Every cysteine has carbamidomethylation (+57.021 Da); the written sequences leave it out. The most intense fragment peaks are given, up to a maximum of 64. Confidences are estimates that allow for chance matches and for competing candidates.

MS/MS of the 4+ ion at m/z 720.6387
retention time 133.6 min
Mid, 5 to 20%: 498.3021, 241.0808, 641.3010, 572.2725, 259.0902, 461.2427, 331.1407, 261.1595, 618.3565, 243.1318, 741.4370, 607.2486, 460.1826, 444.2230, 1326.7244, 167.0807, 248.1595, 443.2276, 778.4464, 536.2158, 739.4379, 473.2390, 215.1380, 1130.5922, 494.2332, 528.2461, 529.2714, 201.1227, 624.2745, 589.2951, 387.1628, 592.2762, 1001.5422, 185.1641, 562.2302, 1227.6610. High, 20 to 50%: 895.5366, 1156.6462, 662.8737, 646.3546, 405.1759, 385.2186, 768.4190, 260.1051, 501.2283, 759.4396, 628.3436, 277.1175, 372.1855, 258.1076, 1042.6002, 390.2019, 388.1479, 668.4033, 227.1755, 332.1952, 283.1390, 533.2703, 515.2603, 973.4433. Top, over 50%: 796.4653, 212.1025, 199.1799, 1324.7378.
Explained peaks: 248.1595 (y(2)), 385.2186 (y(3)), 498.3021 (y(4)), 668.4033 (y(6)), 739.4379 (y(7)), 796.4653 (y(8)), 895.5366 (y(9)), 1042.6002 (y(10)), 1156.6462 (y(11)), 1324.7378 (y(13)), 662.8737 (y(13)^2), 768.4190 (y(15)^2), 227.1755 (b(2)), 646.3546 (b(7)), 759.4396 (b(8)), 1130.5922 (b(11)), 778.4464 (y(8)-18), 628.3436 (b(7)-18), 741.4370 (b(8)-18), 199.1799 (a(2)), 618.3565 (a(7)), 212.1025 (int PN), 215.1380 (int LE-28), 241.0808 (int EE-18), 243.1318 (int LE), 259.0902 (int EE), 283.1390 (int NPA), 494.2332 (int PNPAN), 641.3010 (int PNPANF)
Ranked matches:
1. IIGFGSALLEEVDPNPANFVGAGIIHTK (confidence 99%)
Mods: none
Chemical formula: C132H207N33O39
Intensity explained: 58%
Backbone bonds with an ion: 15 of 27
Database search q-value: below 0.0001
Observed mass: 2878.526 Da

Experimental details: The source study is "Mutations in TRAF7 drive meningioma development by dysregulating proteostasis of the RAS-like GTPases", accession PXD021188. Taxon: Homo sapiens. Tryptic digests of meningeal cells; about 3 µg peptides on an Ultimate 3000 RSLCnano with in-house C18 column and 140 min gradient, coupled to a Q Exactive HF; data-dependent top-16 acquisition, positive mode, HCD. Sample details: material: primary meningeal cells; extract: tryptic digest, total proteome. For digestion, trypsin was used. Instrument of acquisition: Q Exactive HF.